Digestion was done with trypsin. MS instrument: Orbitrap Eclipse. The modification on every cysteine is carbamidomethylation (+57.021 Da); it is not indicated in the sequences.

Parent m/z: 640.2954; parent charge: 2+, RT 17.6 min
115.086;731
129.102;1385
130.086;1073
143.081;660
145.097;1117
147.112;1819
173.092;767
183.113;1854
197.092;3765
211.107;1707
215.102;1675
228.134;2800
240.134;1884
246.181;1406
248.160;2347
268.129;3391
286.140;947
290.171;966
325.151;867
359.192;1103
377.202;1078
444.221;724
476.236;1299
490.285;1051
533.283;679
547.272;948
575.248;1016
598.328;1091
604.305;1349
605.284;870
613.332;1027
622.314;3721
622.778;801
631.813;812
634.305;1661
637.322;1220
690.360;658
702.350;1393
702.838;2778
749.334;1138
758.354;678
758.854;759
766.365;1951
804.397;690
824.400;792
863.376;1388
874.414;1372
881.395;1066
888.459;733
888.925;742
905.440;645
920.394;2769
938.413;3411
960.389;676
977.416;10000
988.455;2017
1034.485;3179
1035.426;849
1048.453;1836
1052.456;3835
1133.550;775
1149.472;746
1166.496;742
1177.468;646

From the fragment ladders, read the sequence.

Precursor record: m/z 640.2954 | charge 2+ | neutral mass 1278.576 Da.

The y-ion series, read from the C-terminus, with a start of 19.018 (water plus a proton):
y1 147.112: +128.094 = K
y2 248.160: +101.048 = T
y3 377.202: +129.042 = E
y4 490.285: +113.083 = L/I
y5 637.322: +147.037 = M(+15.99)
y6 766.365: +129.043 = E
y7 881.395: +115.030 = D
y8 938.413: +57.018 = G
y9 1052.456: +114.043 = N
y10 1166.496: +114.040 = N
Beyond the last y ion, up to the whole peptide (MH+): 113.09 = L/I

The matching sequence is LNNGDEM(ox)LETK, which has a calculated mass of 1278.576 Da. Note that the steps do not separate L from I.

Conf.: almost certain
Ion assignments: y1-H2O+ (129.102); y1-NH3+ (130.086); y1+ (147.112); b2-NH3+ (211.107); b2+ (228.134); y2+ (248.160); b3-NH3+ (325.151); y3-H2O+ (359.192); y3+ (377.202); y4+ (490.285); y5+ (637.322); y6-NH3+ (749.334); y6+ (766.365); y7-H2O+ (863.376); y8-CH4SO+ (874.414); y7+ (881.395); y8-H2O+ (920.394); y8+ (938.413); y9-CH4SO+ (988.455); y9-NH3+ (1035.426); y9+ (1052.456); y10-NH3+ (1149.472); y10+ (1166.496)